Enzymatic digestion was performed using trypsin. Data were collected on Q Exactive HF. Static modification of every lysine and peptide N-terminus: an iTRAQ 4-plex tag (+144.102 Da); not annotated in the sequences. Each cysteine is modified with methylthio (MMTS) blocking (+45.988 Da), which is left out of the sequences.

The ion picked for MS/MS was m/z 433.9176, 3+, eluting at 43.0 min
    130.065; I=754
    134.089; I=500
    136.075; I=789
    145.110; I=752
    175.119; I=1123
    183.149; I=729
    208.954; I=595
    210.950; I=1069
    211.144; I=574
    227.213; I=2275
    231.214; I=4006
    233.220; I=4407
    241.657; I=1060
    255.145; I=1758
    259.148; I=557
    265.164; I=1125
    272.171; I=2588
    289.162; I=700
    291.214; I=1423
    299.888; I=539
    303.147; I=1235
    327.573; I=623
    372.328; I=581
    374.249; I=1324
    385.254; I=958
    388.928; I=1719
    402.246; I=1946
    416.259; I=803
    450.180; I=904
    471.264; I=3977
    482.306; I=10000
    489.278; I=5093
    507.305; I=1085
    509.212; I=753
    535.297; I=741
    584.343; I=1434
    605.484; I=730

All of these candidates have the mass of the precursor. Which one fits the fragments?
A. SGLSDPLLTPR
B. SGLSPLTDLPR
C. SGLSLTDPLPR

C fits best. Match counts for b and y ions: 5 for A, 6 for B and 8 for C.

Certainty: very strong, 99%
Fragment matches: y1+ 175.119, y2+ 272.171, y3+ 385.254, y4+ 482.306, y4++ 241.657, b2+ 289.162, b3+ 402.246, b4+ 489.278, y2-NH3+ 255.145, b4-H2O+ 471.264, a3+ 374.249, int PL-CO 183.149, int PL 211.144, intact tag 145.110